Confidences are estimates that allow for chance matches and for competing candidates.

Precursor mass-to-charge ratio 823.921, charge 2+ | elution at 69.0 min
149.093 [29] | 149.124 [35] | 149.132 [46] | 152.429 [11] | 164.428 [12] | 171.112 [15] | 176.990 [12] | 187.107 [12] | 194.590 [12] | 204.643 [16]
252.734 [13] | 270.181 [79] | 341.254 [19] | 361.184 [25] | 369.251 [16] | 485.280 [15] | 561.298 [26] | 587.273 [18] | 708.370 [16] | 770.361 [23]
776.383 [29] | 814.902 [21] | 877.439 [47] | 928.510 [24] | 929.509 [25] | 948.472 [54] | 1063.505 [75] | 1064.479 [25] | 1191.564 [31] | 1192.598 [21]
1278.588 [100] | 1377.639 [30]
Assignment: IGVVSQDATSQSIGER, almost certain
Modified residues: none; Formula: C67H115N21O27; Matched intensity: 64%; Backbone bonds with an ion: 10 of 15; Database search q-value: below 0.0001
Identified fragments:
361.184 y3 +GER
561.298 y5 +SI
776.383 y7 +SQ
877.439 y8 +T
948.472 y9 +A
1063.505 y10 +D
1191.564 y11 +Q
1278.588 y12 +S
1377.639 y13 +V
171.112 b2 +IG
270.181 b3 +V
369.251 b4 +V
587.273 y11-H2O 2+
341.254 a4
814.902 precursor-H2O 2+
187.107 int. VS

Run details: Sample conditions: material: cell lysate; treatment: vehicle (DMSO); time: 4 h. Protease used: trypsin. MS used: Orbitrap Fusion.